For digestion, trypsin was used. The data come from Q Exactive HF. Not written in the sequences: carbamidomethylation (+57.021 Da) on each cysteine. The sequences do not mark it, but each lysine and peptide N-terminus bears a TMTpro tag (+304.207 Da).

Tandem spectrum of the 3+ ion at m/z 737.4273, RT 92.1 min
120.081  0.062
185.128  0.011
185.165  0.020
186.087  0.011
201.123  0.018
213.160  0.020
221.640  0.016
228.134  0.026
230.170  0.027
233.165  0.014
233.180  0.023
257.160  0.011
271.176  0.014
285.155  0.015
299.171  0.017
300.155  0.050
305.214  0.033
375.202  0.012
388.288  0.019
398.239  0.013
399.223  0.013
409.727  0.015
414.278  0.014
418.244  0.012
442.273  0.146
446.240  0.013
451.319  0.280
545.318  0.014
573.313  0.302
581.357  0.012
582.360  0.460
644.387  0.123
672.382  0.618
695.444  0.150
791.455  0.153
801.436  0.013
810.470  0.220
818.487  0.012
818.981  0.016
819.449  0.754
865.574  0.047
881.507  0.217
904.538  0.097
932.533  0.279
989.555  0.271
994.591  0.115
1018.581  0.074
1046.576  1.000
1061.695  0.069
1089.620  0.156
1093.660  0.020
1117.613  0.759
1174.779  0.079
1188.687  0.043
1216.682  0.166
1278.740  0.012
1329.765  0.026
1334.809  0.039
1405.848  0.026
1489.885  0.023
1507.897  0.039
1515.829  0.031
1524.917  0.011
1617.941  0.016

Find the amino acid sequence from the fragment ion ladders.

The precursor at m/z 737.4273, charge 3+, has a neutral mass of 2209.260 Da.

y ladder from the C-terminus, baseline water + proton = 19.018:
y1 451.319: +432.301 = K(+304.21)
y2 582.360: +131.041 = M
y3 695.444: +113.084 = L/I
y4 810.470: +115.026 = D
y5 881.507: +71.037 = A
y6 994.591: +113.084 = L/I
y7 1093.660: +99.069 = V
y? 1278.740: +185.080 = maybe A + N, or G + Q; order not shown
From the final y ion to the whole peptide (MH+): 931.53 = a gap, left open

b series read N-terminus first; origin at a proton (1.007):
b1 442.273: +441.266 = H with the terminal +304.21
b2 573.313: +131.040 = M
b3 672.382: +99.069 = V
b4 819.449: +147.067 = F
b5 932.533: +113.084 = L/I
b6 989.555: +57.022 = G
b7 1046.576: +57.021 = G
b8 1117.613: +71.037 = A
b9 1216.682: +99.069 = V
b10 1329.765: +113.083 = L/I
b? 1515.829: +186.064 = maybe W, or A + D, or E + G; order not shown
Mass difference, last b ion to MH+ minus H2O: 676.43 = a gap, left open

HMVFLGGAVLADIMK is the matched peptide, and its calculated mass is 2209.261 Da. The mass differences alone cannot distinguish L from I.

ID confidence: 99%
Peak assignments: 1046.576 (b(7)) | 1117.613 (b(8)) | 819.449 (b(4)) | 672.382 (b(3)) | 582.360 (y(2)) | 573.313 (b(2)) | 451.319 (y(1)) | 932.533 (b(5)) | 989.555 (b(6)) | 810.470 (y(4)) | 881.507 (y(5)) | 1216.682 (b(9)) | 1089.620 (a(8)) | 791.455 (a(4)) | 695.444 (y(3)) | 442.273 (b(1)) | 644.387 (a(3)) | 994.591 (y(6)) | 904.538 (a(5)) | 1018.581 (a(7)) | 120.081 (immonium F) | 300.155 (int(LAD)) | 1188.687 (a(9)) | 305.214 (whole tag) | 1515.829 (b(12)) | 228.134 (int(LGG)) | 1329.765 (b(10)) | 1093.660 (y(7)) | 213.160 (int(VL)) | 185.165 (int(VL-CO)) | 299.171 (int(LGGA)) | 221.640 (b(1) 2+) | 285.155 (int(GGAV)) | 545.318 (a(2)) | 414.278 (a(1)) | 399.223 (int(VLAD)) | 801.436 (b(4)-H2O) | 375.202 (int(FLGG)) | 1278.740 (y(10)) | 185.128 (int(LA)) | 186.087 (int(GGA))